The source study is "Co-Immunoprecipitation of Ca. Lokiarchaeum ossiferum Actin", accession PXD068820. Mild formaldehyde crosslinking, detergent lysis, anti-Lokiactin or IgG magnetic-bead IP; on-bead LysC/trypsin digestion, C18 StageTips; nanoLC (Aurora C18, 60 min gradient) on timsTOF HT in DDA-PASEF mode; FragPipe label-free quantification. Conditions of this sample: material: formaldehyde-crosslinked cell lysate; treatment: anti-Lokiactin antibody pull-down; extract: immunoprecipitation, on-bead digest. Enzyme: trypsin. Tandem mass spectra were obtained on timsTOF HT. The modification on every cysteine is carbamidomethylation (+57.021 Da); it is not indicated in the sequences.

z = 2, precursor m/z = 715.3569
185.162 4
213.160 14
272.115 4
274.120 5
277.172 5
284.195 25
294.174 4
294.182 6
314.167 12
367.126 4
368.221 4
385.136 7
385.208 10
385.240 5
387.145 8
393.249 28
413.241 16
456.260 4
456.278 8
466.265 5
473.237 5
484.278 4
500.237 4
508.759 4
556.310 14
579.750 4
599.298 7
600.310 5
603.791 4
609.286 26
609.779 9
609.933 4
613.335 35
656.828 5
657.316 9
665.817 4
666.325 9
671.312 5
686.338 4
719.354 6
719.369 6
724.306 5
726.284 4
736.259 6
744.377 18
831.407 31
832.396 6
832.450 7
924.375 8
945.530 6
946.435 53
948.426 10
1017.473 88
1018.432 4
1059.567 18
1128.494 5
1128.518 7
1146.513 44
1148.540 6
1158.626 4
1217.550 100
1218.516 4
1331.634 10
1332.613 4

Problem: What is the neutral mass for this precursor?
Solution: (m/z − 1.00728) × 2 = 1428.699 Da.

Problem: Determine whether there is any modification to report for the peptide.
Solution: Nope.

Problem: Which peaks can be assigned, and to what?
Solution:
294.182: y2
393.249: y3
556.310: y4
613.335: y5
744.377: y6
831.407: y7
946.435: y8
1017.473: y9
1146.513: y10
1217.550: y11
609.286: y11²⁺
665.817: y12²⁺
213.160: b2
284.195: b3
413.241: b4
484.278: b5
599.298: b6
686.338: b7
500.237: y9-H2O²⁺
1128.494: y10-H2O
657.316: y12-NH3²⁺
466.265: b5-H2O
185.162: a2
385.208: internal LAEA

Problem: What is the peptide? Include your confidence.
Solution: VLAEADSMGYVFK (prob. 99%)

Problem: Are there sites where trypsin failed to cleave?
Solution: Zero missed sites.

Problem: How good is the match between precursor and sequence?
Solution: The expected m/z is 715.3552, making the error +2.3 ppm.

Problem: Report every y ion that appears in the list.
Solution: y2, y3, y4, y5, y6, y7, y8, y9, y10, y11 and y12.